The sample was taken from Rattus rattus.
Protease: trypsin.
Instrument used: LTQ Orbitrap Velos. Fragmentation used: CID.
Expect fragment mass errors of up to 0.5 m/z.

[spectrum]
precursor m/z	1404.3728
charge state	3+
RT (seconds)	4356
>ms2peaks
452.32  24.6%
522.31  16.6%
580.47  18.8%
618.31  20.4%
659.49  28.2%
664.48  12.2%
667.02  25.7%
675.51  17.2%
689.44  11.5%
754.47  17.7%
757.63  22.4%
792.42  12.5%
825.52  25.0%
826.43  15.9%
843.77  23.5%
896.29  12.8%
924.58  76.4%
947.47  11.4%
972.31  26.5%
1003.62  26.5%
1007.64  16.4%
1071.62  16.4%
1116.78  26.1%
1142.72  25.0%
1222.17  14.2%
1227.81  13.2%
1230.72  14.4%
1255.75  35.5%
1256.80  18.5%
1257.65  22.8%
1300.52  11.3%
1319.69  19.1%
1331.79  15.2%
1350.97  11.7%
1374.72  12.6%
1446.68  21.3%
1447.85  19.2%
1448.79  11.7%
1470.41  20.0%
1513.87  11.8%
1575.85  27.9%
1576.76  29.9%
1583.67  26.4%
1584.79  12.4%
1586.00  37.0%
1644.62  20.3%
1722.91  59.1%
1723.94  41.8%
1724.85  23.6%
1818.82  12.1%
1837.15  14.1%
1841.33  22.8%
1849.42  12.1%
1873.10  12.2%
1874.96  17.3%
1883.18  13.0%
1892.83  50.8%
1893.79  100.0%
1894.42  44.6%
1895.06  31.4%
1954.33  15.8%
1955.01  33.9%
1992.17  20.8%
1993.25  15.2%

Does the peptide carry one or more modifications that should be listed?
Affirmative: an iTRAQ 8-plex tag on the N-terminus, oxidation on M7, carbamidomethylation on C13, carbamidomethylation on C27 and an iTRAQ 8-plex tag on K32.

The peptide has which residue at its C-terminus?
Lysine (K).

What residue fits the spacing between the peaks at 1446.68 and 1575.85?
Observed 129.17, residue mass 129.04, matched to glutamate (E).

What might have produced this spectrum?
(+304.21)-FQSSAVM(+15.99)ALQEAC(+57.02)EAYLVGLFEDTNLC(+57.02)AIHAK(+304.21) (prob. 98%)

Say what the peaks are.
y2 at 522.31; y3 at 659.49; y6 at 1003.62; y7 at 1116.78; y8 at 1230.72; y9 at 1331.79; y10 at 1446.68; y11 at 1575.85; y12 at 1722.91; y15 at 1992.17; y26++ at 1644.62; b1 at 452.32; b2 at 580.47; b4 at 754.47; b5 at 825.52; b6 at 924.58; b7 at 1071.62; b8 at 1142.72; b9 at 1255.75; b12++ at 792.42; y14-H2O at 1874.96; b5 isotope at 826.43; b9 isotope at 1256.80; y10 isotope at 1447.85; y11 isotope at 1576.76; y12 isotope at 1723.94; y15 isotope at 1993.25

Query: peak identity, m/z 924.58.
The signal at m/z 924.58 corresponds to b6, namely the first 6 residues (FQSSAV), charge 1+.

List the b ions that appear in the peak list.
b1, b2, b4, b5, b6, b7, b8, b9 and b12.